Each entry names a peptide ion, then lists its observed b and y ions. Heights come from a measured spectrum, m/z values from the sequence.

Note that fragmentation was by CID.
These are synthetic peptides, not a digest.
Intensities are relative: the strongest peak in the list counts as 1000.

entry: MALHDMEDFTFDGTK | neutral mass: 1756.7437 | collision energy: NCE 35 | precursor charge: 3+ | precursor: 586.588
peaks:
'203.085': 30 b(2)
'284.142': 30 y(5)++
'305.182': 90 y(3)
'316.169': 10 b(3)
'334.666': 120 y(6)++
'350.151': 20 b(6)++
'408.200': 230 y(7)++
'414.673': 210 b(7)++
'420.209': 140 y(4)
'453.228': 40 b(4)
'465.714': 70 y(8)++
'472.186': 520 b(8)++
'530.235': 50 y(9)++
'545.720': 500 b(9)++
'567.277': 870 y(5)
'568.255': 360 b(5)
'596.244': 170 b(10)++
'653.269': 10 y(11)++
'668.325': 1000 y(6)
'669.778': 380 b(11)++
'699.295': 80 b(6)
'721.798': 20 y(12)++
'727.292': 80 b(12)++
'755.802': 20 b(13)++
'778.340': 200 y(13)++
'806.326': 90 b(14)++
'813.859': 330 y(14)++
'815.393': 330 y(7)
'828.338': 210 b(7)
'930.420': 210 y(8)
'943.365': 320 b(8)
'1059.463': 20 y(9)
'1090.433': 100 b(9)
'1191.481': 10 b(10)

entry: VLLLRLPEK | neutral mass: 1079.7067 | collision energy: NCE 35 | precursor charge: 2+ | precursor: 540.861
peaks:
'213.160': 340 b(2)
'276.155': 30 y(2)
'298.218': 20 b(5)++
'326.244': 120 b(3)
'354.760': 60 b(6)++
'373.208': 350 y(3)
'378.242': 40 y(6)++
'403.287': 20 b(7)++
'434.784': 580 y(7)++
'439.328': 60 b(4)
'467.808': 120 b(8)++
'486.292': 190 y(4)
'491.326': 690 y(8)++
'595.429': 200 b(5)
'642.393': 330 y(5)
'708.513': 440 b(6)
'755.477': 620 y(6)
'805.566': 50 b(7)
'868.561': 1000 y(7)
'934.608': 510 b(8)
'981.646': 40 y(8)

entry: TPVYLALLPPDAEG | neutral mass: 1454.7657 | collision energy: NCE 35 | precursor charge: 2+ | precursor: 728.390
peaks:
'574.324': 20 b(5)
'585.251': 1000 y(6)
'645.361': 20 b(6)
'698.336': 100 y(7)
'758.445': 100 b(7)
'811.420': 20 y(8)
'871.529': 870 b(8)
'882.457': 30 y(9)
'1251.698': 20 b(12)

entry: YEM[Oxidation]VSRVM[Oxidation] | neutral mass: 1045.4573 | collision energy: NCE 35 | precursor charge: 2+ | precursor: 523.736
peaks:
'166.053': 130 y(1)
'265.122': 570 y(2)
'293.113': 430 b(2)
'377.683': 380 y(6)++
'391.679': 40 b(6)++
'421.223': 230 y(3)
'440.149': 520 b(3)
'441.213': 120 b(7)++
'442.204': 150 y(7)++
'508.255': 870 y(4)
'539.217': 160 b(4)
'607.323': 720 y(5)
'626.249': 70 b(5)
'754.359': 1000 y(6)
'782.350': 300 b(6)
'881.419': 280 b(7)
'883.401': 40 y(7)

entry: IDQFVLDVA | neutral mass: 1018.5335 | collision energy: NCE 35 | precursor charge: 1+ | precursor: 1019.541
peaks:
'603.314': 100 b(5)
'716.398': 80 b(6)
'831.425': 180 b(7)
'930.493': 1000 b(8)

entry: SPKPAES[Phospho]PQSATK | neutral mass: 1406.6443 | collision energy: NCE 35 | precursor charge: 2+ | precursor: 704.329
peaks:
'248.160': 30 y(2)
'313.187': 210 b(3)
'319.198': 40 y(3)
'406.230': 70 y(4)
'481.277': 30 b(5)
'499.713': 40 y(9)++
'534.288': 20 y(5)
'545.234': 20 b(10)++
'548.240': 60 y(10)++
'610.320': 150 b(6)
'612.287': 1000 y(11)++
'631.341': 410 y(6)
'660.813': 20 y(12)++
'777.318': 30 b(7)
'798.339': 90 y(7)
'927.382': 20 y(8)
'998.419': 210 y(9)
'1002.429': 30 b(9)
'1089.461': 20 b(10)
'1095.472': 670 y(10)
'1160.498': 30 b(11)
'1223.567': 10 y(11)
'1261.546': 20 b(12)

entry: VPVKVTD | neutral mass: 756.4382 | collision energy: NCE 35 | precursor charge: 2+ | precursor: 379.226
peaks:
'197.128': 60 b(2)
'296.197': 10 b(3)
'312.708': 20 b(6)++
'329.692': 1000 y(6)++
'462.256': 20 y(4)
'561.324': 170 y(5)
'624.408': 20 b(6)
'658.377': 160 y(6)

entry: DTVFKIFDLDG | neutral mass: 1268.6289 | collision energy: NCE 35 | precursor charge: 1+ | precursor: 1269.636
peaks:
'463.219': 70 b(4)
'591.314': 90 b(5)
'679.330': 10 y(6)
'704.398': 520 b(6)
'807.425': 120 y(7)
'851.466': 350 b(7)
'954.493': 160 y(8)
'966.493': 710 b(8)
'1053.562': 40 y(9)
'1079.577': 690 b(9)
'1154.609': 210 y(10)
'1194.604': 1000 b(10)

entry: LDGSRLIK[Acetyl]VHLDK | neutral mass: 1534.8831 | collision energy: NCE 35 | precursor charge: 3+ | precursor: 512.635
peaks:
'229.118': 70 b(2)
'262.140': 10 y(2)
'306.179': 10 y(5)++
'375.224': 30 y(3)
'391.232': 10 y(6)++
'447.774': 10 y(7)++
'463.277': 40 b(8)++
'504.316': 30 y(8)++
'581.341': 60 b(10)++
'582.367': 20 y(9)++
'611.351': 60 y(5)
'625.883': 40 y(10)++
'637.883': 30 b(11)++
'642.357': 20 b(6)
'654.393': 1000 y(11)++
'695.396': 210 b(12)++
'711.907': 740 y(12)++
'755.441': 20 b(7)
'781.457': 40 y(6)
'925.547': 10 b(8)

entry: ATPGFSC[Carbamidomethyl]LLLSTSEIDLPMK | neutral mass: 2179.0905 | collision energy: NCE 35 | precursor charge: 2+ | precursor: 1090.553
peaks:
'375.206': 80 y(3)
'474.235': 10 b(5)
'488.290': 50 y(4)
'603.317': 60 y(5)
'617.323': 20 y(11)++
'673.865': 10 y(12)++
'716.401': 40 y(6)
'721.297': 10 b(7)
'730.407': 20 y(13)++
'810.423': 20 y(14)++
'834.381': 40 b(8)
'845.444': 50 y(7)
'927.473': 20 y(16)++
'932.476': 80 y(8)
'947.466': 90 b(9)
'955.984': 140 y(17)++
'1004.510': 1000 y(18)++
'1033.523': 120 y(9)
'1055.034': 70 y(19)++
'1060.550': 200 b(10)
'1120.555': 240 y(10)
'1147.582': 40 b(11)
'1233.640': 160 y(11)
'1248.629': 20 b(12)
'1335.661': 30 b(13)
'1346.724': 100 y(12)
'1459.808': 20 y(13)
'1464.704': 20 b(14)
'1577.788': 50 b(15)
'1619.838': 20 y(14)
'1692.815': 50 b(16)
'1706.870': 50 y(15)
'1805.899': 150 b(17)
'1902.952': 10 b(18)

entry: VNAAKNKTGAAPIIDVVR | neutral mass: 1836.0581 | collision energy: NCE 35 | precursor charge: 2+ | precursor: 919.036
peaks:
'285.156': 90 b(3)
'356.193': 110 b(4)
'373.256': 170 y(3)
'442.751': 90 b(9)++
'484.288': 80 b(5)
'488.283': 90 y(4)
'556.327': 50 y(11)++
'598.331': 210 b(6)
'601.367': 90 y(5)
'618.857': 30 b(13)++
'677.396': 40 y(13)++
'714.451': 60 y(6)
'726.426': 210 b(7)
'732.912': 60 b(15)++
'741.444': 220 y(14)++
'776.962': 180 y(15)++
'782.446': 70 b(16)++
'811.504': 710 y(7)
'812.481': 570 y(16)++
'827.473': 100 b(8)
'831.981': 130 b(17)++
'869.502': 210 y(17)++
'882.541': 610 y(8)
'884.495': 210 b(9)
'953.578': 160 y(9)
'955.532': 200 b(10)
'1010.599': 820 y(10)
'1026.569': 300 b(11)
'1111.647': 1000 y(11)
'1123.622': 40 b(12)
'1236.706': 50 b(13)
'1239.742': 430 y(12)
'1349.790': 80 b(14)
'1353.785': 560 y(13)
'1464.817': 290 b(15)
'1481.880': 190 y(14)
'1662.954': 60 b(17)

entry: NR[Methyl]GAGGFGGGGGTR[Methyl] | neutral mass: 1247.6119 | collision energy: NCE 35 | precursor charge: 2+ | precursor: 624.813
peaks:
'189.135': 90 y(1)
'285.167': 170 b(2)
'288.148': 30 y(7)++
'290.182': 20 y(2)
'342.188': 50 b(3)
'347.204': 30 y(3)
'361.683': 30 y(8)++
'366.183': 20 b(8)++
'390.193': 40 y(9)++
'404.225': 60 y(4)
'413.226': 90 b(4)
'418.704': 30 y(10)++
'423.204': 40 b(10)++
'451.715': 20 b(11)++
'454.223': 20 y(11)++
'461.247': 60 y(5)
'470.247': 110 b(5)
'480.226': 50 b(12)++
'482.733': 70 y(12)++
'518.268': 120 y(6)
'527.268': 100 b(6)
'530.750': 470 b(13)++
'567.792': 60 y(13)++
'575.290': 400 y(7)
'674.337': 160 b(7)
'722.358': 170 y(8)
'731.358': 150 b(8)
'779.379': 240 y(9)
'788.380': 140 b(9)
'836.401': 430 y(10)
'845.401': 90 b(10)
'902.423': 170 b(11)
'907.438': 230 y(11)
'959.444': 140 b(12)
'964.460': 1000 y(12)
'1060.492': 340 b(13)

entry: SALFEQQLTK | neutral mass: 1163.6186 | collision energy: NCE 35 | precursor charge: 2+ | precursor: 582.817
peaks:
'248.160': 130 y(2)
'272.160': 200 b(3)
'361.245': 80 y(3)
'373.706': 30 y(6)++
'419.229': 120 b(4)
'447.240': 60 y(7)++
'489.303': 120 y(4)
'503.782': 1000 y(8)++
'539.301': 20 y(9)++
'548.271': 100 b(5)
'617.362': 210 y(5)
'676.330': 70 b(6)
'746.404': 520 y(6)
'804.389': 70 b(7)
'893.473': 740 y(7)
'917.473': 210 b(8)
'1006.557': 110 y(8)
'1018.520': 170 b(9)

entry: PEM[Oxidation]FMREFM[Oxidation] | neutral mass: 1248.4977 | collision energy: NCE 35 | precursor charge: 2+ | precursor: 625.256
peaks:
'227.103': 480 b(2)
'299.636': 10 y(4)++
'313.122': 310 y(2)
'365.157': 10 y(5)++
'374.138': 570 b(3)
'404.678': 60 b(6)++
'442.164': 40 y(3)
'469.199': 340 b(7)++
'512.208': 190 y(7)++
'521.206': 200 b(4)
'542.733': 710 b(8)++
'576.730': 240 y(8)++
'598.265': 840 y(4)
'652.247': 140 b(5)
'729.306': 520 y(5)
'808.348': 250 b(6)
'876.374': 860 y(6)
'937.391': 440 b(7)
'1023.410': 1000 y(7)
'1084.459': 740 b(8)
'1152.452': 160 y(8)